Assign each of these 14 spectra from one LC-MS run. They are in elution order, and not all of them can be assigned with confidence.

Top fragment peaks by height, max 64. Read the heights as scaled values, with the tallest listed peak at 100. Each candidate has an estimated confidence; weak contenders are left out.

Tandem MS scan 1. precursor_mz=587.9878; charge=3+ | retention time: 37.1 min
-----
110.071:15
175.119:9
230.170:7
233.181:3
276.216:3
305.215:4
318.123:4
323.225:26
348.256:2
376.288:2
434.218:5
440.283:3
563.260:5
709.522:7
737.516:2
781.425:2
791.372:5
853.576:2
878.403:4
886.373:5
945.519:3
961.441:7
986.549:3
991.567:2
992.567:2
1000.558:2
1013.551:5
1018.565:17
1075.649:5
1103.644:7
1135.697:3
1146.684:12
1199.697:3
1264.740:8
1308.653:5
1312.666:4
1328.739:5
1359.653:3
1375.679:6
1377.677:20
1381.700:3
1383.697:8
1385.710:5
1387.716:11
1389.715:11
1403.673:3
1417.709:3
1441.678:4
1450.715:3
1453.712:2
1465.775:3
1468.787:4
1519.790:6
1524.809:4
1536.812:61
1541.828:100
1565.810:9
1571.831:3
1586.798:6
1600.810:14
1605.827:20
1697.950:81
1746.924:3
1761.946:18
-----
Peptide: (tmtpro)-K(tmtpro)M(ox)SVEEVC(cam)R [probable, 85%]
Termini: one end was not made by the enzyme | Order not fixed by the main ion series: V4-E5, V7-C8
Marked peaks:
175.12 → y1
305.22 → whole tag
318.12 → y2-NH3
434.22 → y3
563.26 → y4
709.52 → a1
737.52 → b1
791.37 → y6
878.40 → y7
961.44 → y8-CH4SO
1135.70 → b5-CH4SO
1199.70 → b5
1264.74 → b6-CH4SO
1328.74 → b6
1761.95 → precursor

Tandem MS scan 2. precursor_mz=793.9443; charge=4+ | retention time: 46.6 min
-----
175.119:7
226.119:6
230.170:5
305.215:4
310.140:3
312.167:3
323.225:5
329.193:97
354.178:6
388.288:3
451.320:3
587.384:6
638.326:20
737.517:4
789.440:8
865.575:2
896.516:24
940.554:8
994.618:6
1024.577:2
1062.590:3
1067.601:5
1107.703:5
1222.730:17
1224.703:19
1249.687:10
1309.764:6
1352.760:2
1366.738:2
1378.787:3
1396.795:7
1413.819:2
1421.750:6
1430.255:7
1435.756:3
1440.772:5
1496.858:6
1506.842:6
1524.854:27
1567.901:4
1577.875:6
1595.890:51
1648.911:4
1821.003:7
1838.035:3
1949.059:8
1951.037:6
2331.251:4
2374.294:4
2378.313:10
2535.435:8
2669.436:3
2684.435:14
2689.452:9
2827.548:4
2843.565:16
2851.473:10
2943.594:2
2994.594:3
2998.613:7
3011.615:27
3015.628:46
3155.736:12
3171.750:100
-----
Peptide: (tmtpro)-K(tmtpro)QELDSSQAPQQPGK(tmtpro)PPDPGR [confident, 99%]
Order not fixed by the main ion series: P10-Q11, P13-K15, P16-D18, P19-G20
Marked peaks:
175.12 → y1
226.12 → int PQ
305.22 → whole tag
310.14 → int PPD
312.17 → y3-NH3
329.19 → y3
354.18 → int PQQ
587.38 → int PGK(tmtpro)
638.33 → y6
737.52 → b1
789.44 → y12²⁺
865.58 → b2
896.52 → int PGK(tmtpro)PPD
940.55 → int PQQPGK(tmtpro)
994.62 → b3
1107.70 → b4
1222.73 → b5
1224.70 → y9
1309.76 → b6
1352.76 → y10
1378.79 → b7-H2O
1396.80 → b7
1496.86 → a8
1506.84 → b8-H2O
1524.85 → b8
1567.90 → a9
1577.88 → y12
1595.89 → b9
1648.91 → y13
1821.00 → b11
1949.06 → b12
1951.04 → y16
2535.44 → b15
2827.55 → b18-NH3

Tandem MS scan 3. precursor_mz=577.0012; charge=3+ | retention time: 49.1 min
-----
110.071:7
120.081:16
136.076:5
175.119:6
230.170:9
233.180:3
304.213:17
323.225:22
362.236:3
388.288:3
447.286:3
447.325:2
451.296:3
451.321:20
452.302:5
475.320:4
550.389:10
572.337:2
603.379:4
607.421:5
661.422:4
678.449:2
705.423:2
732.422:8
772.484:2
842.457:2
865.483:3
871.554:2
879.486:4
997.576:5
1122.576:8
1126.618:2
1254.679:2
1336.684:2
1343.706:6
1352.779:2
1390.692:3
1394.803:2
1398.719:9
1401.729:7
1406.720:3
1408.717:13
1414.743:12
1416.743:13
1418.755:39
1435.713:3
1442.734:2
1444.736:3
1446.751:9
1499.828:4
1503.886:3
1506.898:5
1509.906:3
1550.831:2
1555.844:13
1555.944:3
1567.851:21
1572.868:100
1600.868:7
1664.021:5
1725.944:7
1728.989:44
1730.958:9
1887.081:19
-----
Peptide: (tmtpro)-GIQEFQDK(tmtpro)R [confident, 99%]
Termini: one end was not made by the enzyme | Order not fixed by the main ion series: Q6-D7
Marked peaks:
120.08 → Imm-F
175.12 → y1
304.21 → y2²⁺
362.24 → b1
447.33 → a2
475.32 → b2
603.38 → b3
607.42 → y2
705.42 → y3-NH3
732.42 → b4
879.49 → b5
997.58 → y5
1122.58 → b7
1126.62 → y6
1254.68 → y7
1728.99 → precursor

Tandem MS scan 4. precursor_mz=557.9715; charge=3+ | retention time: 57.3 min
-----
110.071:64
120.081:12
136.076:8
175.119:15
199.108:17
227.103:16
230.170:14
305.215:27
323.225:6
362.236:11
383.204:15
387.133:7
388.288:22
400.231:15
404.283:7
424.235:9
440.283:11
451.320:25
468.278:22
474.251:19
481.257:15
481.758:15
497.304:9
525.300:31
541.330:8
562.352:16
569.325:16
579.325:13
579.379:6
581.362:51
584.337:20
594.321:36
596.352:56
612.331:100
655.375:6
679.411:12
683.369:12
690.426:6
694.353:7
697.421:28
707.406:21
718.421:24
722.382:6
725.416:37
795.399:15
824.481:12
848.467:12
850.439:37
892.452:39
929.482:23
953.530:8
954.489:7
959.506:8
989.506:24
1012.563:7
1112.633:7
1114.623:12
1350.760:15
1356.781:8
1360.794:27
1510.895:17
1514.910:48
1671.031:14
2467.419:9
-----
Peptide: (tmtpro)-GYSIPE(-h2o)C(cam)QK(tmtpro) [probable, 90%]
Order not fixed by the main ion series: E6-C7
Marked peaks:
136.08 → Imm-Y
305.22 → whole tag
362.24 → b1
451.32 → y1
474.25 → y5²⁺
497.30 → a2
525.30 → b2
562.35 → y2-NH3
579.38 → y2
584.34 → a3
594.32 → b3-H2O
612.33 → b3
697.42 → a4
707.41 → b4-H2O
722.38 → y3-NH3
725.42 → b4
850.44 → y4
929.48 → y5-H2O

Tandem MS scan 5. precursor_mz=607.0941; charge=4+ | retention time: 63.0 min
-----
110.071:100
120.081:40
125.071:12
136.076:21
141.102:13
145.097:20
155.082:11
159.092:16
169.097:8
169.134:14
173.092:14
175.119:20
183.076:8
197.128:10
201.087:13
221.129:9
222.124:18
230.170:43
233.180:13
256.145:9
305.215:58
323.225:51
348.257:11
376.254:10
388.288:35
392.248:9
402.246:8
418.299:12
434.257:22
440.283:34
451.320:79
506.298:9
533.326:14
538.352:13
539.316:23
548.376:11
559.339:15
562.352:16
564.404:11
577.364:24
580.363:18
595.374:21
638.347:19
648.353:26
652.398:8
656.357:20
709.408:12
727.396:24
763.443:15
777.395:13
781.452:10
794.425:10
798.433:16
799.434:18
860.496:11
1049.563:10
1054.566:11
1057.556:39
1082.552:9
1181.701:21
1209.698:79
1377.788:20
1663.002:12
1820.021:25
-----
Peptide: no reliable match

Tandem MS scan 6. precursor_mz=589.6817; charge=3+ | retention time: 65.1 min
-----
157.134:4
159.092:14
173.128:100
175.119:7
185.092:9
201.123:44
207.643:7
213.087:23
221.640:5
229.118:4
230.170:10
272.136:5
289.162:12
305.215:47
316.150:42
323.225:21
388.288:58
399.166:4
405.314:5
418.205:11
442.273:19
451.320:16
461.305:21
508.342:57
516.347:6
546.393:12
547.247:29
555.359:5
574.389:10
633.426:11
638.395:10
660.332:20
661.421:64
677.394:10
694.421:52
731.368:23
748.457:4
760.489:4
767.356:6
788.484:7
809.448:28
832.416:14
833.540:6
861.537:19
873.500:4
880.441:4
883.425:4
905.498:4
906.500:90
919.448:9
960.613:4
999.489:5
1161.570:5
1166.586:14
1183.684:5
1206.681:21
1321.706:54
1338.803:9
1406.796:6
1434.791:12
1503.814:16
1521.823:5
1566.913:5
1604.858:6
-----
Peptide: TVDLK(tmtpro)PDWGK(tmtpro) [confident, 99%]
Order not fixed by the main ion series: T1-V2
Marked peaks:
159.09 → Imm-W
173.13 → a2
185.09 → int PD-CO
201.12 → b2
213.09 → int PD
229.12 → int DL
305.22 → whole tag
316.15 → b3
399.17 → int PDW
451.32 → y1
508.34 → y2
546.39 → int LK(tmtpro)
661.42 → int DLK(tmtpro)
677.39 → y3-NH3
694.42 → y3
760.49 → int VDLK(tmtpro)
809.45 → y4
833.54 → a5
861.54 → b5
906.50 → y5
1338.80 → y6
1566.91 → y8

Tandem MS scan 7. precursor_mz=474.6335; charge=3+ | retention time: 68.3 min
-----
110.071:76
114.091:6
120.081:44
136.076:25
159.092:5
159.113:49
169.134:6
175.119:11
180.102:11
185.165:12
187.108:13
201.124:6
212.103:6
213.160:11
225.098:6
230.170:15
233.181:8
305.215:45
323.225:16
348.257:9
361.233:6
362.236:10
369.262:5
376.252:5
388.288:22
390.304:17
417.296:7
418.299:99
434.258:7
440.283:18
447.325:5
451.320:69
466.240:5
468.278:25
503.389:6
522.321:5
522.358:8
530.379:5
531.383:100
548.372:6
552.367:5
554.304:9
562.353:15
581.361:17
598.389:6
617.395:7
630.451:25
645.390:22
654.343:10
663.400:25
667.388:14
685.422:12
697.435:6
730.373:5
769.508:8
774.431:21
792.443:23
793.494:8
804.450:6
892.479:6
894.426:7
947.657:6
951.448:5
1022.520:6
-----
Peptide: (tmtpro)-IIVEE(-h2o)TK(tmtpro) [likely, 80%]; or (tmtpro)-IIVEET(-h2o)K(tmtpro) [unlikely, 5%]
The fragments leave the site open.
Marked peaks (top candidate):
305.22 → whole tag
390.30 → a1
418.30 → b1
451.32 → y1
503.39 → a2
531.38 → b2
552.37 → y2
630.45 → b3
645.39 → y3-H2O
663.40 → y3
774.43 → y4-H2O
792.44 → y4

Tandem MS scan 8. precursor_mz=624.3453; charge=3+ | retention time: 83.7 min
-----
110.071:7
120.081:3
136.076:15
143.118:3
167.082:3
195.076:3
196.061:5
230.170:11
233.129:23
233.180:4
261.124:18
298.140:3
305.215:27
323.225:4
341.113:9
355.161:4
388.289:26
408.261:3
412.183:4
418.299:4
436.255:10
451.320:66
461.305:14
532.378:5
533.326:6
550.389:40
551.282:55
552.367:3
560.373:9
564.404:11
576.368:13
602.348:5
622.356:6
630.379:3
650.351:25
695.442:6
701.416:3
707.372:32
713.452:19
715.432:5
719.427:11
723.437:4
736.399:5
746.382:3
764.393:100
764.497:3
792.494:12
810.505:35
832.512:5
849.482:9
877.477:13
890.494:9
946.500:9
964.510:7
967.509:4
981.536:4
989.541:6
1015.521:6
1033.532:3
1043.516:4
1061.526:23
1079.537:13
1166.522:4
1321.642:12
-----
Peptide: (tmtpro)-MDVGGLSD(-h2o)PYVK(tmtpro) [likely, 80%]; or (tmtpro)-MDVGGLS(-h2o)DPYVK(tmtpro) [unlikely, 5%]
The fragments leave the site open.
Marked peaks (top candidate):
136.08 → Imm-Y
167.08 → int D(-h2o)P-CO
195.08 → int D(-h2o)P
233.13 → int PY-CO
261.12 → int PY
298.14 → int LSD(-h2o)
305.22 → whole tag
355.16 → int GLSD(-h2o)
408.26 → a1
436.26 → b1
451.32 → y1
532.38 → y2-H2O
550.39 → y2
551.28 → b2
622.36 → a3
650.35 → b3
695.44 → y3-H2O
707.37 → b4
713.45 → y3
736.40 → a5
746.38 → b5-H2O
764.39 → b5
792.49 → y4-H2O
810.51 → y4
849.48 → a6
877.48 → b6
890.49 → y5-NH3
946.50 → b7-H2O
964.51 → b7
1033.53 → a8
1043.52 → b8-H2O
1061.53 → b8
1321.64 → b10

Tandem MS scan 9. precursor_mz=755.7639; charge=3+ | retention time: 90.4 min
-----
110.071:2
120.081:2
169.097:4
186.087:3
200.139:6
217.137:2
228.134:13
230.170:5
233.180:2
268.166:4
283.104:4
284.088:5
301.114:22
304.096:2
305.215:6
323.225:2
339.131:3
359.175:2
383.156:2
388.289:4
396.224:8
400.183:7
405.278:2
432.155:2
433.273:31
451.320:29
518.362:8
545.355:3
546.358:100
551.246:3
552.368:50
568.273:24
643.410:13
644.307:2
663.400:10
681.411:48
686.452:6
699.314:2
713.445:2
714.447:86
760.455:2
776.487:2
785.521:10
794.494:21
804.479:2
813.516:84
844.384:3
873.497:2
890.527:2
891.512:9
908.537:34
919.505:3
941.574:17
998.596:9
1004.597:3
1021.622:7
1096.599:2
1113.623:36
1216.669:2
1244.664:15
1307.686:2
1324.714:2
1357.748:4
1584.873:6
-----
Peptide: (tmtpro)-QIPAVQGN(deam)MINLETK(tmtpro) [confident, 99%]
Order not fixed by the main ion series: none
Marked peaks:
169.10 → int PA
186.09 → int QG
200.14 → int VQ-CO
228.13 → int VQ
268.17 → int PAV
301.11 → int QGN(deam)
304.10 → int GN(deam)M
305.22 → whole tag
359.18 → int MIN
396.22 → int PAVQ
400.18 → int VQGN(deam)
405.28 → a1
432.16 → int QGN(deam)M
433.27 → b1
451.32 → y1
518.36 → a2
546.36 → b2
552.37 → y2
568.27 → int PAVQGN(deam)
643.41 → b3
663.40 → y3-H2O
681.41 → y3
686.45 → a4
714.45 → b4
776.49 → y4-H2O
785.52 → a5
794.49 → y4
813.52 → b5
890.53 → y5-H2O
891.51 → y5-NH3
908.54 → y5
941.57 → b6
998.60 → b7
1004.60 → y6-NH3
1021.62 → y6
1096.60 → b8-NH3
1113.62 → b8
1216.67 → a9
1244.66 → b9
1307.69 → y9-NH3
1324.71 → y9
1357.75 → b10
1584.87 → b12

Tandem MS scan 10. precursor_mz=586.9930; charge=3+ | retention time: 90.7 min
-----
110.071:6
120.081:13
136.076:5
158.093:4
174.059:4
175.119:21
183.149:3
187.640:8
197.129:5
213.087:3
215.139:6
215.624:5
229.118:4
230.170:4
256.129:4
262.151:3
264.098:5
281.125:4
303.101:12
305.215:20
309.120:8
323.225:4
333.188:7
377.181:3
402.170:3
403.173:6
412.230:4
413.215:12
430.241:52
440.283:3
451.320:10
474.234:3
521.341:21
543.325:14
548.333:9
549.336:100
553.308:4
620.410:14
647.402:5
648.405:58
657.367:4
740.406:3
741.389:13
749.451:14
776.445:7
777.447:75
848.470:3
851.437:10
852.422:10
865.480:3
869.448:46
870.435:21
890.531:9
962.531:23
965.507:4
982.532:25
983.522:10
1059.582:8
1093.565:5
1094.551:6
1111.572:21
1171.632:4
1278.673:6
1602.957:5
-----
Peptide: (tmtpro)-PFVELE(-h2o)TNLPASR [likely, 75%]; or (tmtpro)-PFVELET(-h2o)NLPASR [unlikely, 15%]
The fragments leave the site open.
Marked peaks (top candidate):
120.08 → Imm-F
158.09 → y1-NH3
175.12 → y1
213.09 → int E(-h2o)T
215.62 → y4²⁺
229.12 → int VE
256.13 → int PAS
262.15 → y2
305.22 → whole tag
333.19 → y3
412.23 → y4-H2O
413.22 → y4-NH3
430.24 → y4
521.34 → a2
543.33 → y5
549.34 → b2
620.41 → a3
648.41 → b3
657.37 → y6
740.41 → y7-H2O
741.39 → y7-NH3
749.45 → a4
777.45 → b4
851.44 → y8-H2O
852.42 → y8-NH3
869.45 → y8
890.53 → b5
965.51 → y9-NH3
982.53 → y9
1093.57 → y10-H2O
1094.55 → y10-NH3
1111.57 → y10

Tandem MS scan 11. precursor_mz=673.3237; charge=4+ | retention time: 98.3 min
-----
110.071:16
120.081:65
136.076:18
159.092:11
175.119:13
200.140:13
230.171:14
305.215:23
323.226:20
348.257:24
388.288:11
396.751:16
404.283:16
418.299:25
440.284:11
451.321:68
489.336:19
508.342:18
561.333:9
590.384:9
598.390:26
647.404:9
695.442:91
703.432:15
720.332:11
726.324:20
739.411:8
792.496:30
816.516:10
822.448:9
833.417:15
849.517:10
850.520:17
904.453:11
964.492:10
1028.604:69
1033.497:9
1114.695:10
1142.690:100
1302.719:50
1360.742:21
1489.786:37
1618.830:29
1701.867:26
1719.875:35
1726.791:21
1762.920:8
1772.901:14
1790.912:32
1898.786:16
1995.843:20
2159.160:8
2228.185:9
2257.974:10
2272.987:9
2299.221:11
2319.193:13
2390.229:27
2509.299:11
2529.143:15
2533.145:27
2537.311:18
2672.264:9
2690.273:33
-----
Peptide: (tmtpro)-LATGSDDNC(cam)AAFFEGPPFK(tmtpro) and a calcium ion in place of two protons (+37.947 Da), position not fixed by the fragments [probable, 90%]
Marked peaks:
120.08 → Imm-F
305.22 → whole tag
396.75 → y4²⁺
418.30 → b1
451.32 → y1
489.34 → b2
590.38 → b3
598.39 → y2
647.40 → b4
695.44 → y3
792.50 → y4
849.52 → y5
964.49 → b7
1726.79 → y12
1898.79 → b15
1995.84 → b16
2272.99 → y18
2690.27 → precursor

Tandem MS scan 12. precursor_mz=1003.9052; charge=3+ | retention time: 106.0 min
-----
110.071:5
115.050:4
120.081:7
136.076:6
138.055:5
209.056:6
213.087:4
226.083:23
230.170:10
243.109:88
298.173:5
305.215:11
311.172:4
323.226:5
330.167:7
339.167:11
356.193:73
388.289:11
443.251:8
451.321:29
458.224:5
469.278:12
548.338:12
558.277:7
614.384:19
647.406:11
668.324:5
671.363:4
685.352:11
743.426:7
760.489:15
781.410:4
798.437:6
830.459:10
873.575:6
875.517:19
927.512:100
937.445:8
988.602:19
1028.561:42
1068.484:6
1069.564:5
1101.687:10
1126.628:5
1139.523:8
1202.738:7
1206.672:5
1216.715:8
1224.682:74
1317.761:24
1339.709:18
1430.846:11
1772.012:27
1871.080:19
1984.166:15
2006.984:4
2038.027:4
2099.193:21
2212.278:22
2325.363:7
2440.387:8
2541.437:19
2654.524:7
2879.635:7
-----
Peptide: NQLITDIIDIVK(tmtpro)DPVTPSEYK(tmtpro) [confident, 99%]
Order not fixed by the main ion series: N1-Q2, P14-V15
Marked peaks:
136.08 → Imm-Y
213.09 → int DP
226.08 → b2-NH3
243.11 → b2
305.22 → whole tag
330.17 → int ITD
339.17 → b3-NH3
356.19 → b3
443.25 → int LITD
451.32 → y1
469.28 → b4
548.34 → int K(tmtpro)D
614.38 → y2
647.41 → int VK(tmtpro)D
668.32 → b6-NH3
685.35 → b6
743.43 → y3
760.49 → int DIVK(tmtpro)
781.41 → b7-NH3
798.44 → b7
830.46 → y4
927.51 → y5
1028.56 → y6
1206.67 → y8-H2O
1224.68 → y8
1339.71 → y9
1772.01 → y10
1871.08 → y11
1984.17 → y12
2099.19 → y13
2212.28 → y14
2325.36 → y15
2440.39 → y16
2541.44 → y17
2654.52 → y18

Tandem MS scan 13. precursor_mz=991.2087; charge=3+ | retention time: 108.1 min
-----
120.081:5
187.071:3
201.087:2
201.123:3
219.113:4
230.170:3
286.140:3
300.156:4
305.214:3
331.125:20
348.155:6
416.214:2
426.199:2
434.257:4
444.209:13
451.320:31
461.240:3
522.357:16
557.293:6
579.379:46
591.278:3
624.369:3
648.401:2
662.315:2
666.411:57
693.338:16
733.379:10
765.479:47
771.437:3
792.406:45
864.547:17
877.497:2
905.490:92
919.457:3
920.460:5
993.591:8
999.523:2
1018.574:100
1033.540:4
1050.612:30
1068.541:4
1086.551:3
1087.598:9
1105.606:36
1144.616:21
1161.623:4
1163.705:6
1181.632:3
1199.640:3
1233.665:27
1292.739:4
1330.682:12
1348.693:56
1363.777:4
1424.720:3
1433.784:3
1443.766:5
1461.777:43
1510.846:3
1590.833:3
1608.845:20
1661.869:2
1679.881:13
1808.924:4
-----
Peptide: (tmtpro)-ESGDVLLSGADIFAELGEVVSGAK(tmtpro) [confident, 99%]
Order not fixed by the main ion series: S2-D4, G9-A10
Marked peaks:
120.08 → Imm-F
187.07 → int AD
201.09 → int AE
201.12 → int LS
219.11 → int FA
286.14 → int GEV
300.16 → int ADI
305.21 → whole tag
331.13 → int SGAD
348.16 → int FAE
434.26 → b1
451.32 → y1
461.24 → int IFAE
522.36 → y2
579.38 → y3
648.40 → y4-H2O
666.41 → y4
693.34 → b4
765.48 → y5
792.41 → b5
864.55 → y6
877.50 → a6
905.49 → b6
993.59 → y7
1018.57 → b7
1050.61 → y8
1087.60 → b8-H2O
1105.61 → b8
1144.62 → b9-H2O
1163.71 → y9
1233.67 → b10
1292.74 → y10
1330.68 → b11-H2O
1348.69 → b11
1363.78 → y11
1433.78 → a12
1443.77 → b12-H2O
1461.78 → b12
1510.85 → y12
1590.83 → b13-H2O
1608.85 → b13
1661.87 → b14-H2O
1679.88 → b14
1808.92 → b15

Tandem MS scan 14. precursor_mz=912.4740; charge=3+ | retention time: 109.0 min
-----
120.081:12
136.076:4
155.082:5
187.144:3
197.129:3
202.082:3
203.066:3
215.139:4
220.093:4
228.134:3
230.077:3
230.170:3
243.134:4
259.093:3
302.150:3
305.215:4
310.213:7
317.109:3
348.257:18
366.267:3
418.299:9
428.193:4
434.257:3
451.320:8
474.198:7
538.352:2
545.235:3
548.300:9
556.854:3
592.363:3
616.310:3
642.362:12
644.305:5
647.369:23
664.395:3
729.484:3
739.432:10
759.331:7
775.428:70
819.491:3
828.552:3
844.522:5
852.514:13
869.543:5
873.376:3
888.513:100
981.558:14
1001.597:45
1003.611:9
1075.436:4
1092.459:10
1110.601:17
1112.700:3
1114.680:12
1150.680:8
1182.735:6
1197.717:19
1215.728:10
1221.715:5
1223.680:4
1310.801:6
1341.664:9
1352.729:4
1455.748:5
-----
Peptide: (tmtpro)-EGGVQLLLTIVDTPGFGDAVDNSN [probable, 90%]
Termini: one end was not made by the enzyme | Order not fixed by the main ion series: I10-T13, P14-N22, S23-N24
Marked peaks:
120.08 → Imm-F
155.08 → int PG
187.14 → int LT-CO
197.13 → int LT-H2O
202.08 → y2-H2O
203.07 → y2-NH3
215.14 → int LT
220.09 → y2
228.13 → int VQ
230.08 → int DN
302.15 → int PGF
305.22 → whole tag
317.11 → y3-NH3
434.26 → b1
474.20 → int PGFGD
545.24 → int PGFGDA
548.30 → b3
647.37 → b4
775.43 → b5
888.51 → b6
1001.60 → b7
1075.44 → y11-NH3
1092.46 → y11
1114.68 → b8
1197.72 → b9-H2O
1215.73 → b9
1310.80 → b10-H2O

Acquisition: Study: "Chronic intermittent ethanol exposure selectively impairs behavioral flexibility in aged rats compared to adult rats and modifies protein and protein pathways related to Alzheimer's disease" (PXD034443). The sample originates from Rattus norvegicus. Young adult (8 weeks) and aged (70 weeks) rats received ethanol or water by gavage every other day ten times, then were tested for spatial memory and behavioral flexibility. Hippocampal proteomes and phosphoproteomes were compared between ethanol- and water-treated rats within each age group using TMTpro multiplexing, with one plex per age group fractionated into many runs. Conditions of this sample: material: hippocampus; time: young adult (8 weeks old at start); tmt mix: ethanol gavage and water gavage rats; fraction: 3. Peptides were produced with trypsin as the protease. The experiment used Q Exactive HF as its mass spectrometer.